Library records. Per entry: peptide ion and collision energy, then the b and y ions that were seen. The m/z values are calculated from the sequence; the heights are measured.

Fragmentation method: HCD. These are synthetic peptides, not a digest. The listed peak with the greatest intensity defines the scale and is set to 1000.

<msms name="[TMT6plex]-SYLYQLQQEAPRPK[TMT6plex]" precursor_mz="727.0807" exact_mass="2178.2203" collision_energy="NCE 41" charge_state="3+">
<mz>1699.9692 1586.8853 1423.8219 1382.7153 1295.7633 1253.6727 1182.6792 1125.6141 1054.6206 997.5556 932.0200 926.5621 884.4716 853.9568 850.4883 797.5195 793.9462 756.4130 712.4146 648.3853 593.3496 591.8433 480.2656 473.3285 463.7847 399.2634 376.2757 363.7448 317.2022</mz>
<abundance>20 70 100 20 220 30 180 90 180 160 20 130 550 10 40 220 100 580 90 90 900 50 610 1000 10 240 450 70 490</abundance>
<ion>"y12" "y11" "y10" "b9" "y9" "b8" "y8" "b7" "y7" "b6" "y13^2" "y6" "b5" "b12^2" "y12^2" "y5" "y11^2" "b4" "y10^2" "y9^2" "b3" "y8^2" "b2" "y2" "y6^2" "y5^2" "y1" "y4^2" "b1"</ion>
</msms>

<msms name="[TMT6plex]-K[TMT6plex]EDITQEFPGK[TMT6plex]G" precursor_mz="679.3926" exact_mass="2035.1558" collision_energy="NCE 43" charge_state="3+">
<mz>1302.7306 1173.6880 1045.6294 944.5817 863.4824 831.4976 734.4398 716.4707 651.8689 587.3714 523.3184 490.3187 472.7945 433.2972 432.2448 416.2525 358.7390 294.2177 294.1894</mz>
<abundance>10 20 20 20 20 130 70 20 60 510 100 210 70 80 20 1000 60 20 90</abundance>
<ion>"b7" "b6" "b5" "b4" "y6" "b3" "y5" "b2" "b7^2" "y4" "b5^2" "y3" "b4^2" "y2" "y6^2" "b3^2" "b2^2" "b1^2" "y4^2"</ion>
</msms>

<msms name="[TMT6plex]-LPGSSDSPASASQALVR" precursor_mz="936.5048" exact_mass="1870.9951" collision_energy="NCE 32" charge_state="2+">
<mz>1529.7554 1432.7026 1375.6812 1288.6492 1201.6172 1199.6106 1086.5902 1041.5414 999.5582 902.5054 873.4515 831.4683 786.4195 765.3813 744.4363 673.3992 671.3926 586.3671 584.3605 497.3285 458.3085 440.3070 387.2714 343.2543 274.1874 175.1190</mz>
<abundance>280 20 10 20 20 10 260 10 110 10 60 30 200 310 20 20 10 10 30 20 20 20 10 1000 10 100</abundance>
<ion>"y16" "y15" "y14" "y13" "y12" "b11" "y11" "b9" "y10" "y9" "b7" "y8" "b6" "y16^2" "y7" "y6" "b5" "y5" "b4" "b3" "y4" "b2" "y3" "b1" "y2" "y1"</ion>
</msms>

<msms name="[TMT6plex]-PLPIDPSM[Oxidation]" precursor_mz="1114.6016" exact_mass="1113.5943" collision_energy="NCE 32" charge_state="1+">
<mz>949.5556 765.4708 675.3018 650.4438 537.3598 465.1650 440.3070 350.1380 327.2230</mz>
<abundance>40 1000 40 100 20 20 360 40 10</abundance>
<ion>"b7" "b5" "y6" "b4" "b3" "y4" "b2" "y3" "b1"</ion>
</msms>

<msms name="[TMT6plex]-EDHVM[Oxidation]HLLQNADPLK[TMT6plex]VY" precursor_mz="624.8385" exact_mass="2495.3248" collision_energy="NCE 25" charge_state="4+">
<mz>963.5712 857.4025 848.5443 824.9012 767.3877 751.4915 739.4014 731.8691 674.8477 638.4075 620.3155 610.8184 582.6208 554.2764 550.2699 511.9276 497.7343 488.2485 450.2342 424.7758 281.1496</mz>
<abundance>90 20 360 870 150 60 230 90 190 210 40 160 80 110 1000 210 50 380 100 620 90</abundance>
<ion>"y6" "b5" "y5" "b12^2" "b11^2" "y4" "b15^3" "b10^2" "b9^2" "y3" "b14^3" "b8^2" "b13^3" "b7^2" "b12^3" "b11^3" "b6^2" "b10^3" "b9^3" "y5^2" "y2"</ion>
</msms>

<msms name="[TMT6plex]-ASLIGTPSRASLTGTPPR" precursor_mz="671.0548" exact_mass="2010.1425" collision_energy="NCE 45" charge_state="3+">
<mz>1340.7281 1270.7317 1183.6996 1142.6277 1055.5956 956.5614 919.0227 899.4945 870.4963 855.9785 828.4574 821.9699 812.4625 772.4766 771.4460 755.9205 742.9354 741.4254 699.3784 692.4115 671.4290 635.8694 628.3413 620.3439 614.4075 592.3535 556.8349 528.3015 527.2936 501.3234 470.2722 388.2393 369.2245 301.2073 272.1717 175.1190</mz>
<abundance>10 40 30 20 20 40 30 240 10 30 210 20 40 350 130 20 40 100 40 40 570 90 200 50 430 20 60 50 150 1000 60 690 470 360 150 520</abundance>
<ion>"y13" "b11" "b10" "y11" "y10" "b8" "b17^2" "y9" "b16^2" "y17^2" "y8" "b15^2" "y16^2" "b6" "b14^2" "y15^2" "b13^2" "y7" "y14^2" "b12^2" "b5" "b11^2" "y6" "y12^2" "b4" "b10^2" "b9^2" "y10^2" "y5" "b3" "y4" "b2" "y3" "b1" "y2" "y1"</ion>
</msms>

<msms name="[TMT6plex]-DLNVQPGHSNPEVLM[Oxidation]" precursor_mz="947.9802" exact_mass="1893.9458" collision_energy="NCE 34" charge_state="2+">
<mz>1291.6592 1177.6163 1096.5092 1090.5842 953.5254 896.5039 865.4572 808.9152 799.4511 759.3809 694.8596 671.3926 646.3333 604.3011 589.3118 572.3242 545.7958 458.2812 378.2057 345.1971 279.1373 166.0532</mz>
<abundance>40 30 10 50 170 20 10 70 1000 220 90 440 280 110 190 490 220 130 30 220 160 160</abundance>
<ion>"b10" "b9" "y10" "b8" "b7" "b6" "b14^2" "b13^2" "b5" "b12^2" "b11^2" "b4" "b10^2" "y5" "b9^2" "b3" "b8^2" "b2" "y3" "b1" "y2" "y1"</ion>
</msms>